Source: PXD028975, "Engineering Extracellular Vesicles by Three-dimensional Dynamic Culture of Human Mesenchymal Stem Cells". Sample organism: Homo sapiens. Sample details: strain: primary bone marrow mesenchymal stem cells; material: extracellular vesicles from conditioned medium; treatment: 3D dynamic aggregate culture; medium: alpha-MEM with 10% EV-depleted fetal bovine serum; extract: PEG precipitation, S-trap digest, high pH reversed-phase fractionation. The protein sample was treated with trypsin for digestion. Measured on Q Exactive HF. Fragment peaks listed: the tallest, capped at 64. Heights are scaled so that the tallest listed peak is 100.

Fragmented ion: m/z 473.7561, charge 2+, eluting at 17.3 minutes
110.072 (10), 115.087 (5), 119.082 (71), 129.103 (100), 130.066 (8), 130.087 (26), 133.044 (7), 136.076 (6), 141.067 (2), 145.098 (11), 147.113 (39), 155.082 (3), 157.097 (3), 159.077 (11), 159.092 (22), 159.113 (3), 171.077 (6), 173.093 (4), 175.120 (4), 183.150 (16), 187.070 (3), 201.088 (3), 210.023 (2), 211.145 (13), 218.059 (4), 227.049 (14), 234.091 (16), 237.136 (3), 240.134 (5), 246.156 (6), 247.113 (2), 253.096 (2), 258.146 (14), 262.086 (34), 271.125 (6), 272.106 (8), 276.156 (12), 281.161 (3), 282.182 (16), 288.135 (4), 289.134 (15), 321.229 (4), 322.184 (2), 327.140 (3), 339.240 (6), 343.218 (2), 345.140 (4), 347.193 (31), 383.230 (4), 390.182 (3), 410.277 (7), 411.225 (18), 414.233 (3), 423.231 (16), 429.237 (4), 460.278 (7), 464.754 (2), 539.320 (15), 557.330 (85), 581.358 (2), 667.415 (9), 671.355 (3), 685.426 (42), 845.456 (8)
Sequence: TC[Carbamidomethyl]KPIAEK
Probability correct: 0.99
Modified residues: carbamidomethylation on C2
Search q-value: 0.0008
Taxon: Homo sapiens
Measured neutral mass: 945.498 Da
Cleavage: one end was not made by the enzyme
Fragment matches: 129.103 (y1-H2O), 557.330 (y5), 685.426 (y6), 147.113 (y1), 262.086 (b2), 347.193 (y3), 130.087 (y1-NH3), 411.225 (internal-PIAE), 423.231 (y7++), 183.150 (internal-PI-CO), 234.091 (a2), 282.182 (internal-PIA), 539.320 (y5-H2O), 289.134 (internal-C[Carbamidomethyl]K), 258.146 (y2-H2O), 211.145 (internal-PI), 276.156 (y2), 667.415 (y6-H2O), 845.456 (y7), 460.278 (y4), 410.277 (internal-KPIA), 133.044 (immonium C(cam)), 339.240 (internal-KPI), 173.093 (internal-AE-CO), 201.088 (internal-AE), 671.355 (b6), 390.182 (b3), 343.218 (y6++), 464.754 (p-H2O++)